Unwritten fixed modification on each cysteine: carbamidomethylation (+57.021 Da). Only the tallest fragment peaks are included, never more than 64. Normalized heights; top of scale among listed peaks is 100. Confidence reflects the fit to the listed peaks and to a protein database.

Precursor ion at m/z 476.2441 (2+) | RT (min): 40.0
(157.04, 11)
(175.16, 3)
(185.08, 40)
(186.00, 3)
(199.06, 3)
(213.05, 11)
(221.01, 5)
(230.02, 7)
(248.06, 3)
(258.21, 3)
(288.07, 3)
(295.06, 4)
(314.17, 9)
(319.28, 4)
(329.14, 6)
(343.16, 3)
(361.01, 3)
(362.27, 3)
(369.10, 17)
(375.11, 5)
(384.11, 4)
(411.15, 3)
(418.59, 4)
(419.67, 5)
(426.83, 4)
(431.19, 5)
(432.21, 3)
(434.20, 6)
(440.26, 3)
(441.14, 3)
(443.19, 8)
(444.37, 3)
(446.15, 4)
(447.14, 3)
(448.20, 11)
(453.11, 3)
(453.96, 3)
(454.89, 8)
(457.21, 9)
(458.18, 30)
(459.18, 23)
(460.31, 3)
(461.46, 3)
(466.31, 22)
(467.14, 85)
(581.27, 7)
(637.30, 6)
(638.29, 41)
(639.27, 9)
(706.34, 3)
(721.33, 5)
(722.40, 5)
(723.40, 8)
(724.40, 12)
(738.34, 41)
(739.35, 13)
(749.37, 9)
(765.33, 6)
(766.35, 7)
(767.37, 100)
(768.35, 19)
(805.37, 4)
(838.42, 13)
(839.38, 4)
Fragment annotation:
| m/z | ion |
|---|---|
| 248.06 | y2 |
| 319.28 | y3 |
| 434.20 | y4 |
| 581.27 | y5 |
| 638.29 | y6 |
| 767.37 | y7 |
| 838.42 | y8 |
| 185.08 | b2 |
| 314.17 | b3 |
| 805.37 | b8 |
| 749.37 | y7-H2O |
| 157.04 | a2 |
| 343.16 | a4 |
| 467.14 | prec-H2O++ |
| 639.27 | y6 M+1 |
| 768.35 | y7 M+1 |
| 839.38 | y8 M+1 |
Suggested sequence: LAEGFDATK
Posterior probability: 0.99
Modifications: none
Chemical formula: C42H66N10O15
Theoretical neutral mass: 950.4709 Da
Explained intensity: 51%
Backbone bonds with an ion: 8 of 8
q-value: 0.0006
Protein match: UDP-N-acetylmuramoylalanine--D-glutamate ligase (murD, A0A7V9Z4V8)
Protein's organism: Thermaerobacillus caldiproteolyticus
Precursor neutral mass: 950.474 Da

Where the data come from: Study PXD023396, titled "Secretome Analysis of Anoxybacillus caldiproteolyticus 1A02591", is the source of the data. Sampled organism(s): Thermaerobacillus caldiproteolyticus. Sample conditions: strain: 1A02591; material: culture supernatant (secretome); medium: casein medium (0.3% casein, 0.2% yeast extract, artificial seawater, pH 7.5); time: 12 h growth at 55°C; extract: TCA/acetone precipitated proteins, trypsin digest; genome: JAEILW000000000. The digesting enzyme was trypsin. MS instrument: LTQ Orbitrap Elite | fragmentation: CID. Fragment tolerance: 0.5 m/z.